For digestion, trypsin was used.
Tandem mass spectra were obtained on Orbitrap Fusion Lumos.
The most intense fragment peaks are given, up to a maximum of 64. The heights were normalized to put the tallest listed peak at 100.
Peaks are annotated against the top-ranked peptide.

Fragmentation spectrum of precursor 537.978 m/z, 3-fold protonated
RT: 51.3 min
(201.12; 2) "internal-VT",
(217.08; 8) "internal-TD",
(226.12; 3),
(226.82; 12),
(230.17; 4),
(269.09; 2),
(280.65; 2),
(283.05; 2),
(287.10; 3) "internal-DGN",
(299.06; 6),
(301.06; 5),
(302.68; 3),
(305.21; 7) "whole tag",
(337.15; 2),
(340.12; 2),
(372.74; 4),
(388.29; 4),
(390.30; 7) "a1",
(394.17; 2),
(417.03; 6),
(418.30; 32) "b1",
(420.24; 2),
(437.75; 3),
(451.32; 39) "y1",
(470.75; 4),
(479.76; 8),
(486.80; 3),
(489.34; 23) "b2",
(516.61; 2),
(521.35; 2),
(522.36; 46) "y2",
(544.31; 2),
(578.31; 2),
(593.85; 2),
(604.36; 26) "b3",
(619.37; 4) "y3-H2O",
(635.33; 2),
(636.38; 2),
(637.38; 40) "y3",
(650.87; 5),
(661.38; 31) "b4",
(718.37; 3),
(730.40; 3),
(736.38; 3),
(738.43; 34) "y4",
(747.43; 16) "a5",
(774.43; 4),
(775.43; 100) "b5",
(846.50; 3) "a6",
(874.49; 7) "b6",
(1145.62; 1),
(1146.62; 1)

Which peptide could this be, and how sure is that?
[TMTpro]-IADGNVTDAK[TMTpro], near certain

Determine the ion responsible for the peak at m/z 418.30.
The m/z 418.30 peak is b1, meaning the first residue (I), charge 1+.